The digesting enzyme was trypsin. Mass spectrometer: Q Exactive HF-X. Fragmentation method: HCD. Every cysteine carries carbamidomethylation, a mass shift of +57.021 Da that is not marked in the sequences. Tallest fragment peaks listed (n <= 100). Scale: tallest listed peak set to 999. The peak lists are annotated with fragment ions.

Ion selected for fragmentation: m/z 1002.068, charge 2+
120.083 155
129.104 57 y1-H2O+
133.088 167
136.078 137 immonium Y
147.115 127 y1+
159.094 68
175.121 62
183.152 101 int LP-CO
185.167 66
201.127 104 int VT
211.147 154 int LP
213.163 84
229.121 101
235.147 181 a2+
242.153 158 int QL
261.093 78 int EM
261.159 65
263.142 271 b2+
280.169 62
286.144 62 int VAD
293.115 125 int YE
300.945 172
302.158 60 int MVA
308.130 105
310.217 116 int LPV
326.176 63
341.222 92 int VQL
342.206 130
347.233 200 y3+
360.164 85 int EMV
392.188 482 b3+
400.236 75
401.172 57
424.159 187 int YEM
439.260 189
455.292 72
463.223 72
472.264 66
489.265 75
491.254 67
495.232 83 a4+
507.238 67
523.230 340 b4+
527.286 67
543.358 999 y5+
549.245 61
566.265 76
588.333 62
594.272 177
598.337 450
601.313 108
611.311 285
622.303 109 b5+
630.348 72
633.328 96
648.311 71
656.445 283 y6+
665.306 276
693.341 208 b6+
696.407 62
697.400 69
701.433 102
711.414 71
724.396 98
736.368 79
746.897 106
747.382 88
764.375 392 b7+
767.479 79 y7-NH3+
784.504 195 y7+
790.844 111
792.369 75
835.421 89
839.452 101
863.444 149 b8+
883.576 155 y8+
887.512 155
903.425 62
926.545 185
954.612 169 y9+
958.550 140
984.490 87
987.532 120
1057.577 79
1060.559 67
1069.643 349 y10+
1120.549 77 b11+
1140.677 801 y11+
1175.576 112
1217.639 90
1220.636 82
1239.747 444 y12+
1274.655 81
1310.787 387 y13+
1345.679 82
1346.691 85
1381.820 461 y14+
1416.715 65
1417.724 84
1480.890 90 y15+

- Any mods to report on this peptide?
  No, nothing to report.

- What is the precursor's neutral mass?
  That works out to 2002.121 Da: (m/z − 1.00728) × 2.

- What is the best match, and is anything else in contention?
  VYEMVAAVADAVQLPVTVK
Chance of being right: 90%

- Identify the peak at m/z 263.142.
  m/z 263.142 corresponds to b2+, i.e. the first 2 residues (VY), charge 1+.

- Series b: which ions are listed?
  b2, b3, b4, b5, b6, b7, b8 and b11.

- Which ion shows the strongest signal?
  The signal at m/z 543.358 corresponds to y5+, namely the last 5 residues (PVTVK), charge 1+.